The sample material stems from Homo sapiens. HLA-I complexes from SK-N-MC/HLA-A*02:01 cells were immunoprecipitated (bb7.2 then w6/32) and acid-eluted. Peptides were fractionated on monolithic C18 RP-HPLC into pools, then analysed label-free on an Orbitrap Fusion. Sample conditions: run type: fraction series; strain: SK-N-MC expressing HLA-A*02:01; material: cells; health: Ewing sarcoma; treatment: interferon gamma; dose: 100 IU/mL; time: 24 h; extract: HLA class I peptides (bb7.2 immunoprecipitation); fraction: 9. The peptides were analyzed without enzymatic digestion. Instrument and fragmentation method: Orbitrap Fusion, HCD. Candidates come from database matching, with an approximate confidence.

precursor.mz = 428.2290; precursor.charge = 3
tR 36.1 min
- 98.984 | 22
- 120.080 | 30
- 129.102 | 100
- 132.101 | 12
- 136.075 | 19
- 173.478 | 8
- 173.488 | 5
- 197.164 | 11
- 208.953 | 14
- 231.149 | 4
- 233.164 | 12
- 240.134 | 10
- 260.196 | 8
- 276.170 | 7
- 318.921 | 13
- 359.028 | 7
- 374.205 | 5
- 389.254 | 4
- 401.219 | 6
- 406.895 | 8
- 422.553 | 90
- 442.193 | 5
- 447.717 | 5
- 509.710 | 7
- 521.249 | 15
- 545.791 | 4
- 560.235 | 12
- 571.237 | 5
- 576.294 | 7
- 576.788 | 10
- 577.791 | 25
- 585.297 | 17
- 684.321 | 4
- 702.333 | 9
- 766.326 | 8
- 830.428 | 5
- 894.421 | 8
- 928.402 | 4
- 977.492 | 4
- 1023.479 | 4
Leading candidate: KLFKDDM(ox)EKL (almost certain)
Molecular formula: C57H95N13O18S; Calculated mass: 1281.6639 Da; Error: +1.0 ppm; Share of listed intensity explained: 46%; Bonds covered: 7 of 9; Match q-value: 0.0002; Protein: A-kinase anchor protein 9 (AKAP9, Q99996); Location: 2252-2261; Organism: Homo sapiens; Measured neutral mass: 1281.665 Da; Order taken from the database: M7-E8
Assignments:
- 120.080: immonium F
- 132.101: y1
- 260.196: y2
- 276.170: internal FK
- 374.205: b6^2
- 389.254: b3
- 406.895: prec-CH4SO^3
- 422.553: prec-NH3^3
- 521.249: y8^2
- 545.791: y9-CH4SO^2
- 576.294: b9^2
- 577.791: y9^2
- 702.333: y6-CH4SO
- 766.326: y6
- 830.428: y7-CH4SO
- 894.421: y7
- 977.492: y8-CH4SO
- 1023.479: b8